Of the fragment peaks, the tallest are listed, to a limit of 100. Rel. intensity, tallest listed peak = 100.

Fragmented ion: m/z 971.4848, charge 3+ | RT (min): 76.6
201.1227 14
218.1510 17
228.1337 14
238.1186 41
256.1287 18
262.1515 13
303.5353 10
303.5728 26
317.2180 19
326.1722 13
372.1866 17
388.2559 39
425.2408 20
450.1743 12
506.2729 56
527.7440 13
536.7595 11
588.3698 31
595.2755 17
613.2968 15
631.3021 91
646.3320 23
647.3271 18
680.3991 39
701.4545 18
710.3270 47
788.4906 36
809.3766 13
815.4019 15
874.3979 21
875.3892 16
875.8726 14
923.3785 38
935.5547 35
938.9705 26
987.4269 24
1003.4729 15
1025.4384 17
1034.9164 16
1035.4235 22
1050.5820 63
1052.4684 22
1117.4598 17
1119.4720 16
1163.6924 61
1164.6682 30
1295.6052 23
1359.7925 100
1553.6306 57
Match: KQDSTAPSSTSSSSSDPVLDFSISLAVAK
Probability: 99%
Elemental formula: C123H202N32O49 | Calculated monoisotopic mass: 2911.4298 Da | Precursor mass error: +0.9 ppm | Intensity explained: 53% | Bond coverage: 14 of 28 | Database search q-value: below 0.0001 | Protein: Na(+)/H(+) exchange regulatory cofactor NHE-RF1 (NHERF1, Q3SZK8) | Protein positions: 313-341 | Taxon: Bos taurus | Measured neutral mass: 2911.433 Da | Order not shown by the fragments: K1-D3, S4-A6, P7-S8, S9-T10, S11-D16, P17-V18, S24-L25, A28-K29
Peak assignments:
| m/z | ion |
|---|---|
| 1359.7925 | y13 |
| 631.3021 | b6 |
| 1050.5820 | y10 |
| 1553.6306 | b16 |
| 238.1186 | int. APS-H2O |
| 680.3991 | y13²⁺ |
| 388.2559 | y4 |
| 788.4906 | y8 |
| 935.5547 | y9 |
| 588.3698 | y6 |
| 425.2408 | int. DPVL |
| 317.2180 | y3 |
| 701.4545 | y7 |
| 256.1287 | int. APS |
| 372.1866 | b3 |
| 218.1510 | y2 |
| 875.3892 | b18²⁺ |
| 815.4019 | b8 |
| 613.2968 | b6-H2O |
| 1003.4729 | b10 |
| 201.1227 | y2-NH3 |

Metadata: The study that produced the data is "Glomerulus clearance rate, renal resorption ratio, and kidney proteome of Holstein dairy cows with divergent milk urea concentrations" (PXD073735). Sample source (organism): Bos taurus. Conditions of this sample: strain: German Holstein; material: kidney cortex and medulla; medium: total mixed ration, 15% crude protein. Proteins were proteolysed with trypsin. The peptides were measured on Q Exactive HF.